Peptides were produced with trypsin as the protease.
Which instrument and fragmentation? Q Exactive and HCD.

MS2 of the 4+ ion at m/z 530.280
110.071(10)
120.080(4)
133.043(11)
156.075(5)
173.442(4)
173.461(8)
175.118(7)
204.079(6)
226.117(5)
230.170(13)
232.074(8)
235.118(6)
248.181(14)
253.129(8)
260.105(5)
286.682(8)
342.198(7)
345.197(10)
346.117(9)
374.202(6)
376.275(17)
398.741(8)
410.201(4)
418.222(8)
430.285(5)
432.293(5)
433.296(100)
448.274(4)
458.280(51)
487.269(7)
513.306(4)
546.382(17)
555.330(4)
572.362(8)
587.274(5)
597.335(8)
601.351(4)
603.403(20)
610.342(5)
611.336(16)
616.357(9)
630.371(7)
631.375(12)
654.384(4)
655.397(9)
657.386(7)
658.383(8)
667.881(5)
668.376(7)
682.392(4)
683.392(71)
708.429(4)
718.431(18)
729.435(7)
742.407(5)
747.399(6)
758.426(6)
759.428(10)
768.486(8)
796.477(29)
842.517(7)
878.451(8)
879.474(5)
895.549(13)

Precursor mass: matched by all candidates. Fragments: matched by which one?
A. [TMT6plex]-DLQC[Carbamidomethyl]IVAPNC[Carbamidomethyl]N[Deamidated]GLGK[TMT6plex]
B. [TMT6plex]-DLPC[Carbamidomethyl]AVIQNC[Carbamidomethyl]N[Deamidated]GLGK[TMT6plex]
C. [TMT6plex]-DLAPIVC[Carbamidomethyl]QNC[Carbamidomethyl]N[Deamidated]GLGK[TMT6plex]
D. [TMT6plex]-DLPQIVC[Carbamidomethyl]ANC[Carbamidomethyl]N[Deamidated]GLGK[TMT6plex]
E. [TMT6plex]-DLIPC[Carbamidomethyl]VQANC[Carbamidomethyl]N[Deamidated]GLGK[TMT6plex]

Answer: D ([TMT6plex]-DLPQIVC[Carbamidomethyl]ANC[Carbamidomethyl]N[Deamidated]GLGK[TMT6plex]). Matched b and y ions: 8 for A, 9 for B, 8 for C, 12 for D and 8 for E.

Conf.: almost certain, 98%
Matched peaks: 376.28 = y1 +K[TMT6plex] | 433.30 = y2 +G | 546.38 = y3 +L | 603.40 = y4 +G | 718.43 = y5 +N[Deamidated] | 878.45 = y6 +C[Carbamidomethyl] | 345.20 = b1 +[TMT6plex]-D | 458.28 = b2 +L | 555.33 = b3 +P | 683.39 = b4 +Q | 796.48 = b5 +I | 895.55 = b6 +V | 430.29 = a2 | 655.40 = a4 | 768.49 = a5 | 204.08 = int C[Carbamidomethyl]A-CO | 226.12 = int PQ | 232.07 = int C[Carbamidomethyl]A | 260.11 = int VC[Carbamidomethyl] | 346.12 = int C[Carbamidomethyl]AN | 133.04 = imm. C(cam) | 230.17 = cleaved tag